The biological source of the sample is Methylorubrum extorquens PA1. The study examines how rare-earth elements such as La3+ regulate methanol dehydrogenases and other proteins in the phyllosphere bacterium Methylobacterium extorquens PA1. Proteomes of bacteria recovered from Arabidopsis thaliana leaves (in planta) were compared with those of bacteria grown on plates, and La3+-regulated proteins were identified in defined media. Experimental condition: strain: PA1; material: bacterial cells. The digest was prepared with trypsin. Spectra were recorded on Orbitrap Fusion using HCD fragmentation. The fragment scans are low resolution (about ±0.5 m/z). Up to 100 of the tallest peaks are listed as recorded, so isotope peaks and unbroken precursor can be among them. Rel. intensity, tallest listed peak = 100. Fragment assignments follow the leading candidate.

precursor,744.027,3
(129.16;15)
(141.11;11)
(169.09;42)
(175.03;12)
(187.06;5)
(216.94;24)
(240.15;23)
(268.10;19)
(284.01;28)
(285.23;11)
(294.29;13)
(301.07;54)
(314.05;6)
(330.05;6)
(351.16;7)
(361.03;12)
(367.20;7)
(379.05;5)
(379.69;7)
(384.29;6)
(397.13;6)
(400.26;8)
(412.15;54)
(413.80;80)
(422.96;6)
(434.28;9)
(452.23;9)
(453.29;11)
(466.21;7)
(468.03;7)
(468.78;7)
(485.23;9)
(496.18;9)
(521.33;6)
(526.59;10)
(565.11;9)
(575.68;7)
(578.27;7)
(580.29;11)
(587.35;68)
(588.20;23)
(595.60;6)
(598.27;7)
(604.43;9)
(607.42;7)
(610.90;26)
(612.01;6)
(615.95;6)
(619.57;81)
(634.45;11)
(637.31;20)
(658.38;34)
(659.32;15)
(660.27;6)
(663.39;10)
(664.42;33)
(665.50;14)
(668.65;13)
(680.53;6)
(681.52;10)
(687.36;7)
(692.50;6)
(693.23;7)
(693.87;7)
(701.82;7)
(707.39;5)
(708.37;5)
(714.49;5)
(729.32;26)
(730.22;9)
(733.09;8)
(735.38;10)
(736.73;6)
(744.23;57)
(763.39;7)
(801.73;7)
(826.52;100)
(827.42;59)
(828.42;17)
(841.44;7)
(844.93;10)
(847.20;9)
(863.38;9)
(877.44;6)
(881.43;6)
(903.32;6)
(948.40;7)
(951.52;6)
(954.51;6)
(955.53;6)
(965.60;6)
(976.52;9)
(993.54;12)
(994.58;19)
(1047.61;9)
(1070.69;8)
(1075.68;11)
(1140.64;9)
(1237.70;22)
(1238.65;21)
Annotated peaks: 175.03: y1, 216.94: b2, 294.29: y5^2+, 361.03: y3, 413.80: y8^2+, 587.35: y5, 588.20: y5 M+1, 619.57: y12^2+, 658.38: y6, 659.32: y6 M+1, 729.32: y7, 730.22: y7 M+1, 826.52: y8, 827.42: y8 M+1, 844.93: y17^2+, 954.51: y9, 993.54: b10, 1140.64: y11, 1237.70: y12, 1238.65: y12 M+1
Call: TDIPDPSPAVPADQPAAPEGER, confident, 99%
PTMs: none; Calculated mass: 2229.0550 Da; Matched intensity: 41%; Cleavages seen: 11 of 21; From protein: Pseudouridine synthase (Mchl_4170, B7L142); Stretches of unproven order: T1-D2, I3-D5, P6-V10, A12-D13, P18-E19, G20-E21